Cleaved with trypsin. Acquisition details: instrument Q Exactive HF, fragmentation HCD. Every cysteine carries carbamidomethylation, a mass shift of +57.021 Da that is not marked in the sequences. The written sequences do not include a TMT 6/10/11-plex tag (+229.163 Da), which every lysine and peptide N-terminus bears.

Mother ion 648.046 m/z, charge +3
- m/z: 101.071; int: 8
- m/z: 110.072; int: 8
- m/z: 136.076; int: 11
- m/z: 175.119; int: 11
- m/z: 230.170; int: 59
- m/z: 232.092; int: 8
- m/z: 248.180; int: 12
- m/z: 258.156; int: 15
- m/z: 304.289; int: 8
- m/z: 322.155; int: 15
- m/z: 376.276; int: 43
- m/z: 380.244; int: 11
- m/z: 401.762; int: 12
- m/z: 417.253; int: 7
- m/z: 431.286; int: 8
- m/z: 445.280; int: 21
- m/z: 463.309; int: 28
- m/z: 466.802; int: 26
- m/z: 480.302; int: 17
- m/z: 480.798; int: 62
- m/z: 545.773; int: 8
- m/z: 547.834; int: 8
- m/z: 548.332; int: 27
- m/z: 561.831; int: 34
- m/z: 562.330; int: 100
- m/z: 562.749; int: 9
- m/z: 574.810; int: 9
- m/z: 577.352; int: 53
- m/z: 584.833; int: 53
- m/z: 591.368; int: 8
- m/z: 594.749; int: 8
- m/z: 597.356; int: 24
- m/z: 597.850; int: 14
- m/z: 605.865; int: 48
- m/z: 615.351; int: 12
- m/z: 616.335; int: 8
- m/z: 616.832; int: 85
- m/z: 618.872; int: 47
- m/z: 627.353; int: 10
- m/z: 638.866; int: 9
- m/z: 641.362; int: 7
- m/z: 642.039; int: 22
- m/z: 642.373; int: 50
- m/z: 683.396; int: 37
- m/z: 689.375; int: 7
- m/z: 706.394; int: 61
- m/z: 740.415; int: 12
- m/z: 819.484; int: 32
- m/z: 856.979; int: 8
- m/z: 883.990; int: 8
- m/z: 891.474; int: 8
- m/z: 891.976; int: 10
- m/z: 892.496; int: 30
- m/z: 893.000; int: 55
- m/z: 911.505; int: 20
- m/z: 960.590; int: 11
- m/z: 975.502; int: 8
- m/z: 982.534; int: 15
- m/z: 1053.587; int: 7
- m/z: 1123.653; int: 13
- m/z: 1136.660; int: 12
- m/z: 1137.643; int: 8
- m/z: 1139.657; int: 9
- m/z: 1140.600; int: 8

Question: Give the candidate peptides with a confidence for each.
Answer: {"KGASSAYLENSK": 0.99}

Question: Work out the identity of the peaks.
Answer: 376.276 y1 +K, 463.309 y2 +S, 577.352 y3 +N, 706.394 y4 +E, 819.484 y5 +L, 982.534 y6 +Y, 1053.587 y7 +A, 401.762 b4^2+, 445.280 b5^2+ +S, 960.590 b6 +A, 480.798 b6^2+, 1123.653 b7 +Y, 562.330 b7^2+, 618.872 b8^2+ +L, 683.396 b9^2+ +E, 740.415 b10^2+ +N, 642.039 prec-18^3+, 642.373 prec-17^3+, 136.076 immonium Y, 230.170 tag ion

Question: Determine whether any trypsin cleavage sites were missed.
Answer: 1 (after K1).

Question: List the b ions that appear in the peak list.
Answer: b4, b5, b6, b7, b8, b9 and b10.

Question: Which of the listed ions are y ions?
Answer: y1, y2, y3, y4, y5, y6 and y7.

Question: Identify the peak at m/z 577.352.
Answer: m/z 577.352 = y3; the last 3 residues (NSK), charge 1+.